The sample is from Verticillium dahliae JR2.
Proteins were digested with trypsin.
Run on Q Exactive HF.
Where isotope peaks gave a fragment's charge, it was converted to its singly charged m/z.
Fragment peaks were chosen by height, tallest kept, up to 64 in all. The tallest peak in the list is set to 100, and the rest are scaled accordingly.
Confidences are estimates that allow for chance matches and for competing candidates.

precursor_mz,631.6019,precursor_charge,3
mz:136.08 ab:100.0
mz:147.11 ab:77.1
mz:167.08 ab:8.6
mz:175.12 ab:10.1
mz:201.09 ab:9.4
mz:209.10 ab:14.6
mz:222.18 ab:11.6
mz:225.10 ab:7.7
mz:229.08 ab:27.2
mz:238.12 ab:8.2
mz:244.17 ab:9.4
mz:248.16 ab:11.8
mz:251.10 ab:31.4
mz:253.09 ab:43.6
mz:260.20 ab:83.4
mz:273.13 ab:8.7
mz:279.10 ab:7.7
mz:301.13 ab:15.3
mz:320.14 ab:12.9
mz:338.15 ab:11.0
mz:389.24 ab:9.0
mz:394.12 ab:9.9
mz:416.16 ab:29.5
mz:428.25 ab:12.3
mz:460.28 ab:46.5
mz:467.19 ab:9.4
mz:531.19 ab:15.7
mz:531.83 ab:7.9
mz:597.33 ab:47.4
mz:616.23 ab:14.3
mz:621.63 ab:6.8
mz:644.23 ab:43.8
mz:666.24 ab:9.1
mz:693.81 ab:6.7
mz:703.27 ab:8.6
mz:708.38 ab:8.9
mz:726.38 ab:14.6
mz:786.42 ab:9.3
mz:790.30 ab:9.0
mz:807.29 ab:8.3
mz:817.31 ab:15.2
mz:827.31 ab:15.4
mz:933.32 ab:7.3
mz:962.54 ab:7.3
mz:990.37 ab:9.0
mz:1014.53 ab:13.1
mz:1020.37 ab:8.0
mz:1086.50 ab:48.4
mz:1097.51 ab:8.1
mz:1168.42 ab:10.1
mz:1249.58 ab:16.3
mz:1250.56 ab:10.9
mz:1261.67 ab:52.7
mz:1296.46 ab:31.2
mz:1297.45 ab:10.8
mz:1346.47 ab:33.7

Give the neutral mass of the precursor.
Mass (neutral) 1891.784 Da, computed as (m/z − 1.00728) × 3.

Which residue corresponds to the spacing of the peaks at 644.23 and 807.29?
The residue mass of tyrosine (Y) is 163.06, which matches the gap of 163.06.

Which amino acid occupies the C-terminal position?
Lysine, i.e. K.

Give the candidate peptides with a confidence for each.
[Acetyl]-ADYDHYGSSEEHAEIK (0.99)

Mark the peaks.
Imm-Y at 136.08; y2 at 260.20; y1 at 147.11; y10 at 1086.50; y5 at 597.33; y4 at 460.28; b5 at 644.23; internal-DH at 253.09; internal-DY-28 at 251.10; b11 at 1296.46; internal-YDH at 416.16; b2 at 229.08; y11 at 1249.58; b14^2+ at 817.31; internal-HA at 209.10; y6 at 726.38; internal-EHA-18 at 320.14; internal-EHA at 338.15; internal-DYD at 394.12; a2 at 201.09; internal-EEHA at 467.19; y3 at 389.24; y6-18 at 708.38; b6 at 807.29; b9-18 at 1020.37; internal-DY at 279.10; internal-DH-28 at 225.10; b8-18 at 933.32; y12^2+ at 693.81

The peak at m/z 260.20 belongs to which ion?
m/z: 260.20 | Ion: y2 | Description: the last 2 residues (IK), charge 1+

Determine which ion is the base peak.
m/z 136.08: Imm-Y, the immonium ion of tyrosine.

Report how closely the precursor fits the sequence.
Referenced to the computed m/z of 631.6026, the error is -1.2 ppm.